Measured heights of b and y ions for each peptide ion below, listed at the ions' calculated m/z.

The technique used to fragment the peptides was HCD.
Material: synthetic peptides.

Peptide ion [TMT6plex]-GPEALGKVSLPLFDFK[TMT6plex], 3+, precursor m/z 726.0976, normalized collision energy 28
m/z 995.576 (100) y6
m/z 376.276 (44) y1
m/z 523.344 (33) y2
m/z 785.440 (31) y4
m/z 498.292 (27) y6^2
m/z 638.371 (25) y3
m/z 697.408 (23) b5
m/z 1108.660 (18) y7
m/z 754.430 (17) b6
m/z 1294.761 (16) y9
m/z 491.300 (15) b8^2
m/z 1195.692 (13) y8
m/z 584.324 (12) b4
m/z 882.525 (12) b7
m/z 898.524 (12) y5
m/z 1181.709 (12) b10
m/z 591.358 (11) b10^2
m/z 534.816 (10) b9^2
m/z 513.287 (7) b3
m/z 1068.625 (7) b9
m/z 441.766 (5) b7^2
m/z 981.593 (5) b8
m/z 287.192 (3) b1
m/z 554.834 (3) y7^2
m/z 639.885 (3) b11^2
m/z 647.884 (2) y9^2

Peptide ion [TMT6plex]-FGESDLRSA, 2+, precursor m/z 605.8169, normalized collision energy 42
m/z 446.272 (100) y4
m/z 765.362 (72) b5
m/z 563.303 (17) b3
m/z 377.239 (11) b1
m/z 650.335 (10) b4
m/z 834.395 (9) y8
m/z 177.087 (8) y2
m/z 434.260 (7) b2
m/z 878.446 (7) b6
m/z 648.331 (6) y6
m/z 333.188 (5) y3
m/z 517.777 (4) b7^2
m/z 561.299 (4) y5

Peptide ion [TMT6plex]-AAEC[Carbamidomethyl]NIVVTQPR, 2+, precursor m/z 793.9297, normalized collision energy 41
m/z 775.361 (100) b5
m/z 301.207 (51) b1
m/z 501.278 (49) y4
m/z 888.445 (49) b6
m/z 272.172 (36) y2
m/z 175.119 (32) y1
m/z 372.244 (31) b2
m/z 987.513 (27) b7
m/z 661.318 (24) b4
m/z 1086.582 (23) b8
m/z 699.415 (15) y6
m/z 600.346 (12) y5
m/z 1286.652 (11) y11
m/z 1215.615 (9) y10
m/z 400.230 (8) y3
m/z 926.542 (8) y8
m/z 812.499 (6) y7
m/z 1187.629 (3) b9

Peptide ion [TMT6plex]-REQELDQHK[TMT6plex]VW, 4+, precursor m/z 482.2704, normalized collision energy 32
m/z 500.767 (100) b6^2
m/z 564.796 (94) b7^2
m/z 541.639 (21) b9^3
m/z 661.423 (17) y3
m/z 422.553 (16) b8^3
m/z 399.745 (7) y4^2
m/z 205.097 (6) y1
m/z 304.166 (5) y2
m/z 633.325 (5) b8^2
m/z 1000.526 (5) b6
m/z 386.711 (4) b4^2
m/z 574.661 (3) b10^3
m/z 443.253 (2) b5^2
m/z 463.774 (2) y5^2
m/z 798.482 (2) y4
m/z 1128.585 (2) b7
m/z 322.190 (1) b3^2
m/z 515.314 (1) b2
m/z 642.351 (1) y8^2
m/z 772.415 (1) b4

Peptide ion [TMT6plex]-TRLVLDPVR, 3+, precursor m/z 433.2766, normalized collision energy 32
m/z 464.295 (100) b6^2
m/z 371.240 (66) y3
m/z 175.119 (28) y1
m/z 512.821 (14) b7^2
m/z 599.351 (11) y5
m/z 244.163 (8) b2^2
m/z 486.267 (6) y4
m/z 562.355 (6) b8^2
m/z 406.781 (5) b5^2
m/z 331.218 (3) b1
m/z 350.239 (3) b4^2
m/z 698.420 (3) y6
m/z 811.504 (3) y7
m/z 927.582 (3) b6
m/z 274.187 (2) y2
m/z 186.124 (1) y3^2
m/z 699.471 (1) b4

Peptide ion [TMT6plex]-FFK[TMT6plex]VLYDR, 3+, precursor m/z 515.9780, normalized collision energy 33
m/z 686.407 (100) b7^2
m/z 175.119 (67) y1
m/z 547.362 (29) b5^2
m/z 490.820 (21) b4^2
m/z 628.894 (12) b6^2
m/z 441.286 (10) b3^2
m/z 585.348 (10) y7^2
m/z 377.239 (4) b1
m/z 511.813 (4) y6^2
m/z 566.293 (3) y4
m/z 453.209 (2) y3
m/z 524.307 (2) b2
m/z 665.362 (2) y5
m/z 290.146 (1) y2

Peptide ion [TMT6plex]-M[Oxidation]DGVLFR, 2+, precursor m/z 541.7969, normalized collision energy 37
m/z 591.361 (100) y5
m/z 175.119 (86) y1
m/z 706.388 (28) y6
m/z 648.322 (21) b4
m/z 761.406 (15) b5
m/z 322.187 (8) y2
m/z 377.206 (6) b1
m/z 549.254 (6) b3
m/z 435.271 (5) y3
m/z 492.233 (5) b2
m/z 908.475 (2) b6

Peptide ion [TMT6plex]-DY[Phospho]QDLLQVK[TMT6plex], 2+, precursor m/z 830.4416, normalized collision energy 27
m/z 376.276 (100) y1
m/z 829.571 (49) y5
m/z 475.344 (42) y2
m/z 603.403 (37) y3
m/z 345.197 (27) b1
m/z 716.487 (19) y4
m/z 1057.480 (18) b6
m/z 1284.607 (18) b8
m/z 1185.539 (16) b7
m/z 944.396 (15) b5
m/z 588.227 (8) b2
m/z 716.285 (8) b3
m/z 944.598 (5) y6
m/z 1072.656 (3) y7

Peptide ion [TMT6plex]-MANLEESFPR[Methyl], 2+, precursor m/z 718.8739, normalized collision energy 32
m/z 361.211 (100) b1
m/z 520.288 (84) y4
m/z 432.248 (53) b2
m/z 546.291 (53) b3
m/z 788.417 (53) b5
m/z 189.135 (45) y1
m/z 1005.500 (44) y8
m/z 286.187 (43) y2
m/z 659.375 (43) b4
m/z 917.460 (43) b6
m/z 1004.492 (40) b7
m/z 1076.537 (40) y9
m/z 649.330 (39) y5
m/z 1151.560 (30) b8
m/z 433.256 (24) y3
m/z 778.373 (19) y6
m/z 891.457 (14) y7
m/z 503.254 (9) y8^2

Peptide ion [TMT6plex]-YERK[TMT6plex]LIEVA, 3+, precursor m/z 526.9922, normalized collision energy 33
m/z 695.927 (100) b7^2
m/z 189.123 (90) y2
m/z 529.350 (90) y7^2
m/z 339.692 (50) b3^2
m/z 593.871 (40) y8^2
m/z 518.321 (30) b4^2
m/z 631.405 (30) b6^2
m/z 745.461 (30) b8^2
m/z 574.863 (20) b5^2
m/z 318.166 (10) y3
m/z 393.234 (10) b1

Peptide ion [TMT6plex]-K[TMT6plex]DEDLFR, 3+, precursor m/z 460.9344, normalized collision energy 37
m/z 473.766 (100) b4^2
m/z 175.119 (33) y1
m/z 435.271 (31) y3
m/z 351.731 (19) b2^2
m/z 530.308 (19) b5^2
m/z 679.341 (12) y5
m/z 603.842 (11) b6^2
m/z 416.252 (7) b3^2
m/z 550.298 (5) y4
m/z 794.368 (5) y6
m/z 322.187 (3) y2
m/z 294.218 (2) b1^2
m/z 946.525 (2) b4

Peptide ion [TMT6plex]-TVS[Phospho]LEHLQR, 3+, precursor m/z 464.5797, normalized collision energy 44
m/z 416.262 (100) y3
m/z 175.119 (70) y1
m/z 331.218 (68) b1
m/z 553.320 (50) y4
m/z 303.178 (45) y2
m/z 430.286 (44) b2
m/z 277.164 (28) y4^2
m/z 682.363 (15) y5

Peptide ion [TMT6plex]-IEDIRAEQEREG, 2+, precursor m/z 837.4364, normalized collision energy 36
m/z 587.324 (100) b3
m/z 544.278 (90) y9^2
m/z 1087.549 (65) y9
m/z 618.284 (26) y5
m/z 818.364 (25) y7
m/z 601.792 (22) y10^2
m/z 361.183 (20) y3
m/z 472.297 (18) b2
m/z 735.399 (16) b10^2
m/z 343.254 (15) b1
m/z 799.920 (13) b11^2
m/z 1056.589 (13) b7
m/z 1313.690 (10) b9
m/z 856.509 (8) b5

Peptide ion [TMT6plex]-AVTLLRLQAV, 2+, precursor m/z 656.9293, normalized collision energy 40
m/z 301.207 (100) b1
m/z 614.407 (92) b4
m/z 501.323 (53) b3
m/z 400.276 (50) b2
m/z 442.300 (47) b6^2
m/z 727.492 (28) b5
m/z 913.583 (28) y8
m/z 1012.651 (25) y9
m/z 562.871 (22) b8^2
m/z 118.086 (17) y1
m/z 189.123 (11) y2
m/z 598.390 (11) b9^2
m/z 457.295 (8) y8^2
m/z 586.367 (8) y5
m/z 699.451 (8) y6
m/z 812.535 (8) y7
m/z 317.182 (6) y3
m/z 498.842 (6) b7^2